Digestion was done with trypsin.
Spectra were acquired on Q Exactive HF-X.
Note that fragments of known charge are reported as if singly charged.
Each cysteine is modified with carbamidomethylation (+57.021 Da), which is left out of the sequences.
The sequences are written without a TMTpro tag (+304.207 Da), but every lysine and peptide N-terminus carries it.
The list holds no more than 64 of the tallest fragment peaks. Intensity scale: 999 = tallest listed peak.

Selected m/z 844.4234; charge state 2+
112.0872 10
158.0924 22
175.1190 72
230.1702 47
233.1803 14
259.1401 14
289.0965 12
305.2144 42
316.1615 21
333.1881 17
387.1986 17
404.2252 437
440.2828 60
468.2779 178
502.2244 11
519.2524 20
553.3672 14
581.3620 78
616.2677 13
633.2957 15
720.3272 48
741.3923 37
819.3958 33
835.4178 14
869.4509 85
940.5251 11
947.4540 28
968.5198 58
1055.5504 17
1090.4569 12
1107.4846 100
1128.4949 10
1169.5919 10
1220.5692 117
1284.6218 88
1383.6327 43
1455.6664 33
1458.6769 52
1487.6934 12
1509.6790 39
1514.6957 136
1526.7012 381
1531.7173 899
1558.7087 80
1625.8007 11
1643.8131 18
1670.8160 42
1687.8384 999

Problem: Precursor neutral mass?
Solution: Using (m/z − 1.00728) × 2, the mass is 1686.832 Da.

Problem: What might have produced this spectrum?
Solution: YICQVSNDAGTR
Reliability: 99%

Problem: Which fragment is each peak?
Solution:
  112.0872 imm. R-NH3
  158.0924 y1-NH3
  175.1190 y1
  259.1401 y2-NH3
  305.2144 tag ion
  316.1615 y3-NH3
  333.1881 y3
  387.1986 y4-NH3
  404.2252 y4
  440.2828 a1
  468.2779 b1
  502.2244 y5-NH3
  519.2524 y5
  553.3672 a2
  581.3620 b2
  616.2677 y6-NH3
  633.2957 y6
  720.3272 y7
  741.3923 b3
  819.3958 y8
  835.4178 parent-H2O++
  869.4509 b4
  940.5251 a5
  947.4540 y9
  968.5198 b5
  1055.5504 b6
  1090.4569 y10-NH3
  1107.4846 y10
  1169.5919 b7
  1220.5692 y11
  1284.6218 b8
  1687.8384 parent

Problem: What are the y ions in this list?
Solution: y1, y3, y4, y5, y6, y7, y8, y9, y10 and y11.

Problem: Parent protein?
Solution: Titin (TTN, A0A9F5I8Y1), residues 5232 to 5243.

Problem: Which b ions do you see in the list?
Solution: b1, b2, b3, b4, b5, b6, b7 and b8.

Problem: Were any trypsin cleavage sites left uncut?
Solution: Count: 0.